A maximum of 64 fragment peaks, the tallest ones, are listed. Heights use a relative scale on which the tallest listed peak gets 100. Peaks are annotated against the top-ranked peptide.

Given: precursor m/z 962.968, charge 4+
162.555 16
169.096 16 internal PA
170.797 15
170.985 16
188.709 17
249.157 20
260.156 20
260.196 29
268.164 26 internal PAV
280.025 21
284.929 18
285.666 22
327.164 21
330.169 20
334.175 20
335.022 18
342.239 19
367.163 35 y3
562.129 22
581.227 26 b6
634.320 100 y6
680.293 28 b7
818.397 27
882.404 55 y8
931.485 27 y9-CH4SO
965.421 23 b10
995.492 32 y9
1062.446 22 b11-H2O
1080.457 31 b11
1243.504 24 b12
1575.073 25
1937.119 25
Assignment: EAGADHVGLDDYLQKIKDGWTDVDVIITM(+15.99)PAVM(+31.99)GK (about even, 40%); other (about even, 60%)

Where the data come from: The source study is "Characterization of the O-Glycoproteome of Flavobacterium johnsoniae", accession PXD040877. Species sampled: Flavobacterium johnsoniae UW101. Recorded for this sample: strain: UW101; material: soluble fraction; extract: SDS-PAGE gel bands, trypsin digest. The protein sample was treated with trypsin for digestion. Instrument for these spectra: Orbitrap Fusion Lumos.